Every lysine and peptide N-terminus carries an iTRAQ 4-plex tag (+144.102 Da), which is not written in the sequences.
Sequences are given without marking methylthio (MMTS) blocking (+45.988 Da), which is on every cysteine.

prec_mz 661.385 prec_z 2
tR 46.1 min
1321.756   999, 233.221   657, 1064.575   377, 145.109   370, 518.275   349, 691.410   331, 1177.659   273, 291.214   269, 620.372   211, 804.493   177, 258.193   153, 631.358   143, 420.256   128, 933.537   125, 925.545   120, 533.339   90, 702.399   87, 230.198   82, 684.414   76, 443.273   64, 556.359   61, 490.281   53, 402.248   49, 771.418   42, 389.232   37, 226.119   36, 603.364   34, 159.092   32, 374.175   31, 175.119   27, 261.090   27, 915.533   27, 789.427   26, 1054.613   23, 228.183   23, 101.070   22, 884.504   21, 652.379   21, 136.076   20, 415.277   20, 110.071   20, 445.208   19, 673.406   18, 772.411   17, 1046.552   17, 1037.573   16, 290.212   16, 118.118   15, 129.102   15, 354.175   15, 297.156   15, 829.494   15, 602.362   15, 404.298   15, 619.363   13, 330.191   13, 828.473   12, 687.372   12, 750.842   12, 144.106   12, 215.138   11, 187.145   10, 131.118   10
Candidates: {"IMEIASLEK": "99%"}
Modified residues: only the fixed ones
Chemical formula: C53[13C]6H104N12[15N]2O17S
Explained intensity: 71%
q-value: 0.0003
Annotated peaks: {"cleaved tag": 145.109, "a1": 230.198, "b1": 258.193, "internal ME": 261.090, "y1": 291.214, "internal MEI": 374.175, "b2": 389.232, "y2-H2O": 402.248, "y2": 420.256, "internal MEIA": 445.208, "a3": 490.281, "b3": 518.275, "y3": 533.339, "y4-H2O": 602.362, "a4": 603.364, "y4": 620.372, "b4": 631.358, "precursor-H2O++": 652.379, "y5": 691.410, "b5": 702.399, "b6-H2O": 771.418, "b6": 789.427, "y6": 804.493, "b7-H2O": 884.504, "y7": 933.537, "y8": 1064.575, "precursor": 1321.756}

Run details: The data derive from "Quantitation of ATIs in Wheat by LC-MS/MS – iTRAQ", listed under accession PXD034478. Species in the dataset: Triticum aestivum and Triticum turgidum subsp. durum. Experimental condition: material: wholemeal flour (grain); extract: total extractable protein (50% 1-propanol, Tris-HCl, DTT), tryptic peptides; itraq mix: control cultivar (114, 116) and ATI-silenced line (115, 117). Cleavage enzyme: trypsin. The instrument in this experiment was Q Exactive HF.